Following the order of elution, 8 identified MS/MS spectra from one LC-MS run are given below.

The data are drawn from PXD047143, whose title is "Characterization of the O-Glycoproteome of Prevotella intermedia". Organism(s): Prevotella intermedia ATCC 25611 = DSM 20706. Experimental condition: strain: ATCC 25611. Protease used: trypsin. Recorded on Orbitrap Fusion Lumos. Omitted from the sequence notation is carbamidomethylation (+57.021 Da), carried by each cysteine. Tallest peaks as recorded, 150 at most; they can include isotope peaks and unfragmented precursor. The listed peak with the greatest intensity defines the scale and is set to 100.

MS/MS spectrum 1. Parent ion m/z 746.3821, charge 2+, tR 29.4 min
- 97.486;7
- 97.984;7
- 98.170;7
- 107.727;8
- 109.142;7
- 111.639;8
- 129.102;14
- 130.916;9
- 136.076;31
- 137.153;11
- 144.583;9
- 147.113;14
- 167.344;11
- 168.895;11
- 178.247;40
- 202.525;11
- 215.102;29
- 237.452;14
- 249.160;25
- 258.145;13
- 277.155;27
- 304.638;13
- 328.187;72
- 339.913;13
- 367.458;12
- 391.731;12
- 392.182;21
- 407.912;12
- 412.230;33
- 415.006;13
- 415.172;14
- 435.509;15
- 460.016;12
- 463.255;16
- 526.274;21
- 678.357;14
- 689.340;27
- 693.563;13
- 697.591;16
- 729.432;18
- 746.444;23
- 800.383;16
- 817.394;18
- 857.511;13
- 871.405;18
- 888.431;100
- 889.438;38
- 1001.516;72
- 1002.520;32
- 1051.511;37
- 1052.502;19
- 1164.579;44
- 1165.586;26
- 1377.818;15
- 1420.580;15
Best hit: VDIYLAQYNHQK (confident, 99%)
Calculated monoisotopic mass: 1490.7518 Da
Observed mass: 1490.750 Da
Order taken from the database: V1-D2, H10-Q11
Fragment assignments: 129.102 (y1-H2O) | 136.076 (immonium Y) | 147.113 (y1) | 215.102 (b2) | 249.160 (internal-IY-CO) | 258.145 (y2-NH3) | 277.155 (internal-IY) | 328.187 (b3) | 392.182 (internal-DIY) | 412.230 (y3) | 415.172 (internal-YNH) | 526.274 (y4) | 689.340 (y5) | 817.394 (y6) | 871.405 (y7-NH3) | 888.431 (y7) | 889.438 (y7 M+1) | 1001.516 (y8) | 1002.520 (y8 M+1) | 1164.579 (y9) | 1165.586 (y9 M+1)

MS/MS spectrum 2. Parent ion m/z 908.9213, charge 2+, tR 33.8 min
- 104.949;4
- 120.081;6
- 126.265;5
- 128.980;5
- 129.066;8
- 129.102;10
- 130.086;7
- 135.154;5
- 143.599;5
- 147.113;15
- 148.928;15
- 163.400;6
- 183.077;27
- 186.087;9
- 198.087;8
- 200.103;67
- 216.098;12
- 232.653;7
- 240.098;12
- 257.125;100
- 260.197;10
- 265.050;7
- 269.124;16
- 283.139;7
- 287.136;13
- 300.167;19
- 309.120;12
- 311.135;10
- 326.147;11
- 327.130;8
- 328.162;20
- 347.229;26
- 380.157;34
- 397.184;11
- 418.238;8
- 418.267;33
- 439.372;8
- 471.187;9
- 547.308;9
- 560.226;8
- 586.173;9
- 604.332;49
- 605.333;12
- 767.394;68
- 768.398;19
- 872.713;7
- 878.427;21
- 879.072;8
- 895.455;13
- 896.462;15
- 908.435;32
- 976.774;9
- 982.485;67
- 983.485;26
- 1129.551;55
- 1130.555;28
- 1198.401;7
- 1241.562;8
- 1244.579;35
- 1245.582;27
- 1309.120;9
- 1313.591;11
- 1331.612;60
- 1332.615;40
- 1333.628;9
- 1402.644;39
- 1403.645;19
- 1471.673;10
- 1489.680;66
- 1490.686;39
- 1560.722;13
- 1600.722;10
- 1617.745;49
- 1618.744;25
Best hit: AQGASASDFSQYGEASLK (confident, 99%)
Calculated monoisotopic mass: 1815.8275 Da
Observed mass: 1815.828 Da
Order taken from the database: A1-Q2
Fragment assignments: 120.081 (immonium F) | 129.066 (internal-GA) | 129.102 (y1-H2O) | 130.086 (y1-NH3) | 147.113 (y1) | 183.077 (b2-NH3) | 186.087 (internal-QG) | 198.087 (internal-SQ-H2O) | 200.103 (b2) | 216.098 (internal-SQ) | 240.098 (b3-NH3) | 257.125 (b3) | 260.197 (y2) | 287.136 (internal-GASA) | 300.167 (a4) | 311.135 (b4-NH3) | 328.162 (b4) | 347.229 (y3) | 397.184 (b5-H2O) | 418.267 (y4) | 547.308 (y5) | 604.332 (y6) | 605.333 (y6 M+1) | 767.394 (y7) | 768.398 (y7 M+1) | 878.427 (y8-NH3) | 895.455 (y8) | 982.485 (y9) | 983.485 (y9 M+1) | 1129.551 (y10) | 1130.555 (y10 M+1) | 1244.579 (y11) | 1245.582 (y11 M+1) | 1313.591 (y12-H2O) | 1331.612 (y12) | 1332.615 (y12 M+1) | 1333.628 (y12 M+2) | 1402.644 (y13) | 1403.645 (y13 M+1) | 1471.673 (y14-H2O) | 1489.680 (y14) | 1490.686 (y14 M+1) | 1560.722 (y15) | 1600.722 (y16-NH3) | 1617.745 (y16) | 1618.744 (y16 M+1)

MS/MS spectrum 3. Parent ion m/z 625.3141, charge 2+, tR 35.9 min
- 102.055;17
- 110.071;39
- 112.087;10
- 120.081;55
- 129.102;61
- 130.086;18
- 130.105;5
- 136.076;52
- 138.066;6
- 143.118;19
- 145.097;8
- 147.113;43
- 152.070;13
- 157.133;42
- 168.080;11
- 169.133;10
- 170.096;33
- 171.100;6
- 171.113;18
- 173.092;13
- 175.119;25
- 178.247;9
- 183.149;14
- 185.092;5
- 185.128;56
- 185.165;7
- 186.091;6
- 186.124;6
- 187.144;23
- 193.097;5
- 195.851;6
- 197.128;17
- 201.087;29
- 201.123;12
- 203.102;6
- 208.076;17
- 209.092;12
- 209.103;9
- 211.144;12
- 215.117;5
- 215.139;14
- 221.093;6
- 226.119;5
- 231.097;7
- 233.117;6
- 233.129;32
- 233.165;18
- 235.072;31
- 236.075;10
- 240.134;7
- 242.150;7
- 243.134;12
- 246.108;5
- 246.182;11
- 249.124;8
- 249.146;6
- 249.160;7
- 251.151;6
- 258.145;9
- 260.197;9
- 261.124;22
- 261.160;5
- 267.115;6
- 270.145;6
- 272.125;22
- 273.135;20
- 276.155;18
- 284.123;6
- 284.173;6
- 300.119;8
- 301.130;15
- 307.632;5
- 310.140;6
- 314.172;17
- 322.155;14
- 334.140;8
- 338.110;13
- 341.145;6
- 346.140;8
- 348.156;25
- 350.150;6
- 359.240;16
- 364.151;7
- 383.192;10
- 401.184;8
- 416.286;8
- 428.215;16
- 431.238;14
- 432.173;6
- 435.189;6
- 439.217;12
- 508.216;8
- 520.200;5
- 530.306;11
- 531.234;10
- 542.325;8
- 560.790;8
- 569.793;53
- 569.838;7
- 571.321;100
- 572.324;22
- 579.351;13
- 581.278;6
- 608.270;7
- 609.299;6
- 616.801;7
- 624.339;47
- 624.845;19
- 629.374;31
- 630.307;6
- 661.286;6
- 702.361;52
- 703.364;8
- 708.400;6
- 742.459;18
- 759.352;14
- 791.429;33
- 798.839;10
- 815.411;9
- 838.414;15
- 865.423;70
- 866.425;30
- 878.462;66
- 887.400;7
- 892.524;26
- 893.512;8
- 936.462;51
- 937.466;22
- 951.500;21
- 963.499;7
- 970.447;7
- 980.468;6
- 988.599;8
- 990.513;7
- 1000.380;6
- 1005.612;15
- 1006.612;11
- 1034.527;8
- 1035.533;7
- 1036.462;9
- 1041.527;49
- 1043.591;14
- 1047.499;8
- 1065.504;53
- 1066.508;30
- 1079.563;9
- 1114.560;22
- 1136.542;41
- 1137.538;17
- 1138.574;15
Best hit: IAEAYMPDAIR (confident, 99%)
Calculated monoisotopic mass: 1248.6173 Da
Observed mass: 1248.614 Da
Order taken from the database: P7-D8, A9-I10
Fragment assignments: 102.055 (immonium E) | 112.087 (immonium R-NH3) | 136.076 (immonium Y) | 157.133 (a2) | 175.119 (y1) | 185.128 (b2) | 272.125 (internal-AEA) | 284.123 (internal-PDA) | 314.172 (b3) | 346.140 (internal-EAY-H2O) | 359.240 (y3) | 364.151 (internal-EAY) | 435.189 (internal-AEAY) | 571.321 (y5) | 572.324 (y5 M+1) | 616.801 (prec-NH3²⁺) | 702.361 (y6) | 703.364 (y6 M+1) | 865.423 (y7) | 866.425 (y7 M+1) | 936.462 (y8) | 937.466 (y8 M+1) | 1047.499 (y9-H2O) | 1065.504 (y9) | 1066.508 (y9 M+1) | 1136.542 (y10) | 1137.538 (y10 M+1)
Likely interfering peptide: HYIFDCVGLK/2 at m/z 626.31, with 147.113 (y1) | 260.197 (y2) | 301.130 (b2) | 416.286 (y4) | 838.414 (y7) | 951.500 (y8) | 1114.560 (y9)

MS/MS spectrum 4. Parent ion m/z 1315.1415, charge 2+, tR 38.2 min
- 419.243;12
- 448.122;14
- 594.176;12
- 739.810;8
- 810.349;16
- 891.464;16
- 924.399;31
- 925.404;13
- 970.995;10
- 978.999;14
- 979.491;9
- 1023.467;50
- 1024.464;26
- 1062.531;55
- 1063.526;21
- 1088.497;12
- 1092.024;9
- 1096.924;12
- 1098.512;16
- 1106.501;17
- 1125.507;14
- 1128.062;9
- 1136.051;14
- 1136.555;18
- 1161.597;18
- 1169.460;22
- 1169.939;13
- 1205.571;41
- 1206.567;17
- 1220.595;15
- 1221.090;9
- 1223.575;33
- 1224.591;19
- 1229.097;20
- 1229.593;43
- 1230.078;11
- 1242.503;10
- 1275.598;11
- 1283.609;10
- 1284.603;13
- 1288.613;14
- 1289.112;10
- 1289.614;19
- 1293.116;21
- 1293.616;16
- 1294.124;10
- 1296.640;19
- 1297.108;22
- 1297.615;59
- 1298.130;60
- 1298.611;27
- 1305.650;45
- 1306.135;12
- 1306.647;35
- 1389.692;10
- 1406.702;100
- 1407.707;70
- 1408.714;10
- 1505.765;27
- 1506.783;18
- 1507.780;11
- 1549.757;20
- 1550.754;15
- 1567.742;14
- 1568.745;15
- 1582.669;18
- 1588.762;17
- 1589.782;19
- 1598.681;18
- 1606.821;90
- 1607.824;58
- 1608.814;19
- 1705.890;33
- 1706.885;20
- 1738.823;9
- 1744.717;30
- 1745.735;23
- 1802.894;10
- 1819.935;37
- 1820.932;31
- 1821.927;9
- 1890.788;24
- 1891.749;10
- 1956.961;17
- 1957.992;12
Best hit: TAWAQDHNVTVTGSVGNGTNSLPFR (confident, 99%)
Calculated monoisotopic mass: 2628.2681 Da
Observed mass: 2628.268 Da
Order taken from the database: T1-A2, A4-D6, G13-S14, G16-N17, G18-L22, P23-R25
Fragment assignments: 419.243 (y3) | 810.349 (b7) | 891.464 (y8) | 924.399 (b8) | 925.404 (b8 M+1) | 978.999 (y19²⁺) | 1023.467 (b9) | 1024.464 (b9 M+1) | 1062.531 (y10) | 1063.526 (y10 M+1) | 1092.024 (y21-NH3²⁺) | 1106.501 (b10-H2O) | 1136.051 (y22²⁺) | 1136.555 (y22²⁺ M+1) | 1161.597 (y11) | 1205.571 (b11-H2O) | 1206.567 (b11-H2O M+1) | 1220.595 (y23-NH3²⁺) | 1221.090 (y23-NH3²⁺ M+1) | 1223.575 (b11) | 1229.097 (y23²⁺) | 1229.593 (y23²⁺ M+1) | 1288.613 (y13-NH3) | 1289.614 (y13-NH3 M+1) | 1305.650 (y13) | 1306.135 (prec-H2O²⁺) | 1306.647 (prec-H2O²⁺ M+1) | 1389.692 (y14-NH3) | 1406.702 (y14) | 1407.707 (y14 M+1) | 1408.714 (y14 M+2) | 1505.765 (y15) | 1549.757 (b15-H2O) | 1550.754 (b15-H2O M+1) | 1567.742 (b15) | 1568.745 (b15 M+1) | 1589.782 (y16-NH3) | 1606.821 (y16) | 1607.824 (y16 M+1) | 1705.890 (y17) | 1706.885 (y17 M+1) | 1738.823 (b17) | 1802.894 (y18-NH3) | 1819.935 (y18) | 1820.932 (y18 M+1) | 1821.927 (y18 M+2) | 1956.961 (y19)

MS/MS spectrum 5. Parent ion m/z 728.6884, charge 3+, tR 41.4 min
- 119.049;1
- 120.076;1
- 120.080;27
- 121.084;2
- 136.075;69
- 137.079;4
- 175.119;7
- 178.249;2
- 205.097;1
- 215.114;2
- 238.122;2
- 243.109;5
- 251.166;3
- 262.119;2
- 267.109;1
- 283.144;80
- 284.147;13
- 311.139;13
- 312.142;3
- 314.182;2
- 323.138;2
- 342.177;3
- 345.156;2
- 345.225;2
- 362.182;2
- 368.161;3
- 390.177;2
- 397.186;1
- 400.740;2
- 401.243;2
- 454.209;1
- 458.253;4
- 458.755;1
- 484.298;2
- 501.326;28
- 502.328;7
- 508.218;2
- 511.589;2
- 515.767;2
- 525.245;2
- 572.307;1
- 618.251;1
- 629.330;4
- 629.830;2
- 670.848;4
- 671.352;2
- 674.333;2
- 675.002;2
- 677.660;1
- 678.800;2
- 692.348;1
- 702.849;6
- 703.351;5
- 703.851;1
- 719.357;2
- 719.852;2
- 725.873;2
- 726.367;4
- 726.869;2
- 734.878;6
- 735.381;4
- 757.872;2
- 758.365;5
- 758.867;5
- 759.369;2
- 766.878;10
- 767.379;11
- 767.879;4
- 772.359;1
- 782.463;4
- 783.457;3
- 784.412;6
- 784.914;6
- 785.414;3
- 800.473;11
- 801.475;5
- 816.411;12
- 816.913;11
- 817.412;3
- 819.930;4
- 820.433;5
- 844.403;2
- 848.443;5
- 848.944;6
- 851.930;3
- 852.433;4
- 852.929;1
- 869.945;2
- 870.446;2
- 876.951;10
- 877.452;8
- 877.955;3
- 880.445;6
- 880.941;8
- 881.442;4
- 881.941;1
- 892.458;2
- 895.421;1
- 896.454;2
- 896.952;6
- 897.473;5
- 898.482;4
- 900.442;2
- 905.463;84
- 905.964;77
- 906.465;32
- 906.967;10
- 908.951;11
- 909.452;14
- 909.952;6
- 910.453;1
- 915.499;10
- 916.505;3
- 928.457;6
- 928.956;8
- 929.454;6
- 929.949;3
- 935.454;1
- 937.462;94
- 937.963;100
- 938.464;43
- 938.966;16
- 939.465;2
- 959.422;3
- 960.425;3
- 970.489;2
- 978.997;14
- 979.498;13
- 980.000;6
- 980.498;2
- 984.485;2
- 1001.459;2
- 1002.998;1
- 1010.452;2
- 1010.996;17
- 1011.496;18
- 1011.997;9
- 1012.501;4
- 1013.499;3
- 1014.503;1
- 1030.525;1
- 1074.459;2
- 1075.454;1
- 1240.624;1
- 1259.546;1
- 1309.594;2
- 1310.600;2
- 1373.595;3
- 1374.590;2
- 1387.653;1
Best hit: YFGGGAVQM(+15.99)NIDDLADGIRR (confident, 99%)
Calculated monoisotopic mass: 2183.0430 Da
Observed mass: 2183.043 Da
Order taken from the database: L14-D16, G17-R19
Fragment assignments: 120.080 (immonium F) | 121.084 (immonium F M+1) | 136.075 (immonium Y) | 137.079 (immonium Y M+1) | 175.119 (y1) | 205.097 (internal-FG) | 243.109 (internal-GGGA) | 251.166 (y4²⁺) | 262.119 (internal-FGG) | 283.144 (a2) | 284.147 (a2 M+1) | 311.139 (b2) | 312.142 (b2 M+1) | 368.161 (b3) | 400.740 (y7²⁺) | 458.253 (y8²⁺) | 458.755 (y8²⁺ M+1) | 484.298 (y4-NH3) | 501.326 (y4) | 502.328 (y4 M+1) | 515.767 (y9²⁺) | 572.307 (y10²⁺) | 629.330 (y11²⁺) | 629.830 (y11²⁺ M+1) | 670.848 (y12-CH4SO²⁺) | 671.352 (y12-CH4SO²⁺ M+1) | 674.333 (y19³⁺) | 702.849 (y12²⁺) | 703.351 (y12²⁺ M+1) | 703.851 (y12²⁺ M+2) | 734.878 (y13-CH4SO²⁺) | 735.381 (y13-CH4SO²⁺ M+1) | 757.872 (y13-H2O²⁺) | 758.365 (y13-NH3²⁺) | 758.867 (y13-NH3²⁺ M+1) | 759.369 (y13-NH3²⁺ M+2) | 766.878 (y13²⁺) | 767.379 (y13²⁺ M+1) | 767.879 (y13²⁺ M+2) | 782.463 (y7-H2O) | 784.412 (y14-CH4SO²⁺) | 784.914 (y14-CH4SO²⁺ M+1) | 785.414 (y14-CH4SO²⁺ M+2) | 800.473 (y7) | 801.475 (y7 M+1) | 816.411 (y14²⁺) | 816.913 (y14²⁺ M+1) | 817.412 (y14²⁺ M+2) | 819.930 (y15-CH4SO²⁺) | 820.433 (y15-CH4SO²⁺ M+1) | 848.443 (y16-CH4SO²⁺) | 848.944 (y16-CH4SO²⁺ M+1) | 851.930 (y15²⁺) | 852.433 (y15²⁺ M+1) | 852.929 (y15²⁺ M+2) | 876.951 (y17-CH4SO²⁺) | 877.452 (y17-CH4SO²⁺ M+1) | 877.955 (y17-CH4SO²⁺ M+2) | 880.445 (y16²⁺) | 880.941 (y16²⁺ M+1) | 881.442 (y16²⁺ M+2) | 881.941 (y16²⁺ M+3) | 900.442 (y17-NH3²⁺) | 905.463 (y18-CH4SO²⁺) | 905.964 (y18-CH4SO²⁺ M+1) | 906.465 (y18-CH4SO²⁺ M+2) | 906.967 (y18-CH4SO²⁺ M+3) | 908.951 (y17²⁺) | 909.452 (y17²⁺ M+1) | 909.952 (y17²⁺ M+2) | 910.453 (y17²⁺ M+3) | 915.499 (y8) | 916.505 (y8 M+1) | 928.457 (y18-H2O²⁺) | 928.956 (y18-NH3²⁺) | 929.454 (y18-NH3²⁺ M+1) | 929.949 (y18-NH3²⁺ M+2) | 937.462 (y18²⁺) | 937.963 (y18²⁺ M+1) | 938.464 (y18²⁺ M+2) | 938.966 (y18²⁺ M+3) | 978.997 (y19-CH4SO²⁺) | 979.498 (y19-CH4SO²⁺ M+1) | 980.000 (y19-CH4SO²⁺ M+2) | 980.498 (y19-CH4SO²⁺ M+3) | 1010.996 (y19²⁺) | 1011.496 (y19²⁺ M+1) | 1011.997 (y19²⁺ M+2) | 1012.501 (y19²⁺ M+3) | 1030.525 (y9) | 1240.624 (y11-NH3) | 1387.653 (y12-NH3)

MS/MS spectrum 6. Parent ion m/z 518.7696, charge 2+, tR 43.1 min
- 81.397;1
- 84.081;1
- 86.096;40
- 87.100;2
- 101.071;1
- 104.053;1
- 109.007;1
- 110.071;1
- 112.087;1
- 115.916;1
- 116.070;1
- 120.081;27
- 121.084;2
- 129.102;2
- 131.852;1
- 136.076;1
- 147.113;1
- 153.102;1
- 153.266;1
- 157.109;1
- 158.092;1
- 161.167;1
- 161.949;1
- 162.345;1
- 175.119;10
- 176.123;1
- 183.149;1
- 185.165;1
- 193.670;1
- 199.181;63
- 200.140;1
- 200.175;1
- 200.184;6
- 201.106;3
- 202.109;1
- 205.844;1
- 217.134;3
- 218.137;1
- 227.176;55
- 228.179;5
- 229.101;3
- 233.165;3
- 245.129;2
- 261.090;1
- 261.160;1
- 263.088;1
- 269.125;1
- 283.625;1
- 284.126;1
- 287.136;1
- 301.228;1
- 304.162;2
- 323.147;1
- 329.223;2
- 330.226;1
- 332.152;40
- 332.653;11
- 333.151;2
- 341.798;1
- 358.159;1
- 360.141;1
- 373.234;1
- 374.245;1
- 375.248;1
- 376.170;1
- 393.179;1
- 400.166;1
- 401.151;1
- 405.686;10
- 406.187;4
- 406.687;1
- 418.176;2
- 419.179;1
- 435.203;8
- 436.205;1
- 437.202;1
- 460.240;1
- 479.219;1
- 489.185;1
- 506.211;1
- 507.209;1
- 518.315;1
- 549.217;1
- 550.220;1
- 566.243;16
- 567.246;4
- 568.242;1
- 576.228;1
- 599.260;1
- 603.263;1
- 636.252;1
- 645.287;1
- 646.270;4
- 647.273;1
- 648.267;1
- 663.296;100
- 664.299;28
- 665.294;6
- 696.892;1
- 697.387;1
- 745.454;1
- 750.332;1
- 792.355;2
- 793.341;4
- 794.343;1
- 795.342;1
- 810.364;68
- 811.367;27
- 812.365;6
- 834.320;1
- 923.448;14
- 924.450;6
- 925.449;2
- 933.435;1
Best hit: ILFPMMER (confident, 99%)
Calculated monoisotopic mass: 1035.5245 Da
Observed mass: 1035.525 Da
Order taken from the database: none
Fragment assignments: 86.096 (immonium L/I) | 87.100 (immonium L/I M+1) | 104.053 (immonium M) | 112.087 (immonium R-NH3) | 120.081 (immonium F) | 121.084 (immonium F M+1) | 157.109 (y1-H2O) | 158.092 (y1-NH3) | 175.119 (y1) | 176.123 (y1 M+1) | 199.181 (a2) | 200.184 (a2 M+1) | 201.106 (internal-PM-CO) | 202.109 (internal-PM-CO M+1) | 217.134 (internal-FP-CO) | 218.137 (internal-FP-CO M+1) | 227.176 (b2) | 228.179 (b2 M+1) | 229.101 (internal-PM) | 233.165 (internal-LF-CO) | 245.129 (internal-FP) | 261.090 (internal-ME) | 261.160 (internal-LF) | 263.088 (internal-MM) | 283.625 (y4²⁺) | 284.126 (y4²⁺ M+1) | 287.136 (y2-NH3) | 304.162 (y2) | 323.147 (y5-H2O²⁺) | 332.152 (y5²⁺) | 332.653 (y5²⁺ M+1) | 333.151 (y5²⁺ M+2) | 360.141 (internal-PMM) | 374.245 (b3) | 375.248 (b3 M+1) | 376.170 (internal-FPM) | 405.686 (y6²⁺) | 406.187 (y6²⁺ M+1) | 406.687 (y6²⁺ M+2) | 418.176 (y3-NH3) | 419.179 (y3-NH3 M+1) | 435.203 (y3) | 436.205 (y3 M+1) | 489.185 (internal-PMME) | 507.209 (internal-FPMM) | 549.217 (y4-NH3) | 550.220 (y4-NH3 M+1) | 566.243 (y4) | 567.246 (y4 M+1) | 645.287 (y5-H2O) | 646.270 (y5-NH3) | 647.273 (y5-NH3 M+1) | 663.296 (y5) | 664.299 (y5 M+1) | 792.355 (y6-H2O) | 793.341 (y6-NH3) | 794.343 (y6-NH3 M+1) | 795.342 (y6-NH3 M+2) | 810.364 (y6) | 811.367 (y6 M+1) | 812.365 (y6 M+2) | 923.448 (y7) | 924.450 (y7 M+1) | 925.449 (y7 M+2)

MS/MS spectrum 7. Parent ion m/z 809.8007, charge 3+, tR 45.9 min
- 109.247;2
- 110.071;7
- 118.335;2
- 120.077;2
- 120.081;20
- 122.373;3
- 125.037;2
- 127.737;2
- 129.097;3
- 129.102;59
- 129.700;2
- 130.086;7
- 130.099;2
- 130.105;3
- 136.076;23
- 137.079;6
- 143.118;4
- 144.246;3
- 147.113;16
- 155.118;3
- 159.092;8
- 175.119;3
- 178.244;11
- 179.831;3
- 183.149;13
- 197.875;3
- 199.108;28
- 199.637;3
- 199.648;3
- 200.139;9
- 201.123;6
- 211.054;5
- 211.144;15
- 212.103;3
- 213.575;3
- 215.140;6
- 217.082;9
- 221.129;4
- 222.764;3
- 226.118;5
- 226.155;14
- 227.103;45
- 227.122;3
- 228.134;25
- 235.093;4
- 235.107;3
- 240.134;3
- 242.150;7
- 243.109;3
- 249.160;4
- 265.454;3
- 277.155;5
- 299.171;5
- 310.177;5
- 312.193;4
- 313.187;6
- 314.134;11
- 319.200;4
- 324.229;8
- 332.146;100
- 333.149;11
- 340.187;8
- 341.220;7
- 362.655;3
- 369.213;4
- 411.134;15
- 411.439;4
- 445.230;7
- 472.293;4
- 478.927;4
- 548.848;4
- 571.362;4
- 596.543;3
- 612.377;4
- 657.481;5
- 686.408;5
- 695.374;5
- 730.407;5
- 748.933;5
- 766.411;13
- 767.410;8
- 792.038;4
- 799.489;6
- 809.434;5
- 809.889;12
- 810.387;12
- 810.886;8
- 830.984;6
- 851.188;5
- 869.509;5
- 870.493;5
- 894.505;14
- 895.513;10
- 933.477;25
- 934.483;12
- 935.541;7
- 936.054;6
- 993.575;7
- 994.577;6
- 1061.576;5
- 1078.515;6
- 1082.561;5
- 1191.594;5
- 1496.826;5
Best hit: INIAQNKKTIVTFSTPLILPES (fairly confident, 90%)
Calculated monoisotopic mass: 2426.3785 Da
Observed mass: 2426.380 Da
Order taken from the database: I1-N2, A4-V11, T12-L17, E21-S22
Fragment assignments: 120.081 (immonium F) | 200.139 (a2) | 217.082 (y2-H2O) | 228.134 (b2) | 235.093 (y2) | 299.171 (internal-NIA) | 312.193 (internal-TPL) | 313.187 (internal-IAQ) | 314.134 (y3-H2O) | 324.229 (internal-PLI) | 332.146 (y3) | 333.149 (y3 M+1) | 340.187 (internal-LPE) | 341.220 (b3) | 445.230 (y4) | 612.377 (b11²⁺) | 870.493 (b16-NH3²⁺) | 935.541 (b17²⁺)

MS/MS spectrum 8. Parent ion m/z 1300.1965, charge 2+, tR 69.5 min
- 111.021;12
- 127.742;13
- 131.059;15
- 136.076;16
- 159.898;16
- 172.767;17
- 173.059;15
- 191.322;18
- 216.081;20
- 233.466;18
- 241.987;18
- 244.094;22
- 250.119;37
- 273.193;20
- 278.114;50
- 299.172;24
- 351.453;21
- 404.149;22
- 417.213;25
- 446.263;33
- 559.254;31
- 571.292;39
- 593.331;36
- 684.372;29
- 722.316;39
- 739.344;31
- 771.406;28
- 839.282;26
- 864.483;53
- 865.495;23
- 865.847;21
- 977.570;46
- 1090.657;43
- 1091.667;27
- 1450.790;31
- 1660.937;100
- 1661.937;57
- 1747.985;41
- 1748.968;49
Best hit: IANYNYLSPICTVIISAIFLGEK (fairly confident, 90%)
Calculated monoisotopic mass: 2598.3767 Da
Observed mass: 2598.378 Da
Order taken from the database: I1-N3, Y4-Y6, P9-I10, C11-V13, S16-I18, L20-K23
Fragment assignments: 136.076 (immonium Y) | 250.119 (internal-NY-CO) | 278.114 (internal-NY) | 299.172 (b3) | 446.263 (y4) | 559.254 (b5-NH3) | 571.292 (internal-PICTV) | 593.331 (y5) | 684.372 (internal-PICTVI) | 722.316 (b6-NH3) | 739.344 (b6) | 864.483 (y8) | 977.570 (y9) | 1090.657 (y10) | 1091.667 (y10 M+1) | 1450.790 (y13) | 1660.937 (y15) | 1661.937 (y15 M+1) | 1747.985 (y16)